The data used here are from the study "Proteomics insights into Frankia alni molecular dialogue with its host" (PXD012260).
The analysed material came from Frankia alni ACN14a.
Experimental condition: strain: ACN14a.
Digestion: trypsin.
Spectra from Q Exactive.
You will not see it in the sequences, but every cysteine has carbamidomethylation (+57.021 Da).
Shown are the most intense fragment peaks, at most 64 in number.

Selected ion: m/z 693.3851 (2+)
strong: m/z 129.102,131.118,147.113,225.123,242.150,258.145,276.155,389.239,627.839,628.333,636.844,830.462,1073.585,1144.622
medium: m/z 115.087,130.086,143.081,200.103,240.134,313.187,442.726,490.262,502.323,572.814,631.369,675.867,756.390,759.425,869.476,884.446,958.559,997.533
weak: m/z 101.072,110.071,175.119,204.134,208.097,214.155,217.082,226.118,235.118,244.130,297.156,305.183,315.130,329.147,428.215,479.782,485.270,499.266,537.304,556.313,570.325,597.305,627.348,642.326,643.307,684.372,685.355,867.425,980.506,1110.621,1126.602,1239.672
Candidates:
- IQADKAQEILEK (prob. 99%)
Modified residues: none
Theoretical neutral mass: 1384.7562 Da
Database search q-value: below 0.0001
Species: Frankia alni
Observed mass: 1384.756 Da
Order not shown by the fragments: none
Matched peaks:
ion	m/z
y1	147.113
y2	276.155
y3	389.239
y4	502.323
y5	631.369
y6	759.425
y7	830.462
y8	958.559
y8^2	479.782
y9	1073.585
y10	1144.622
y10^2	572.814
y11^2	636.844
b2	242.150
b3	313.187
b4	428.215
b5	556.313
b6	627.348
b8	884.446
b8^2	442.726
b9	997.533
b9^2	499.266
b10	1110.621
y1-18	129.102
y1-17	130.086
y2-18	258.145
y10-18	1126.602
y11-18^2	627.839
y11-17^2	628.333
b2-17	225.123
b8-17	867.425
b9-17	980.506
b9-18^2	490.262
a2	214.155
internal QA	200.103
internal DK	244.130
internal QAD	315.130
internal AQE	329.147
imm. Q	101.072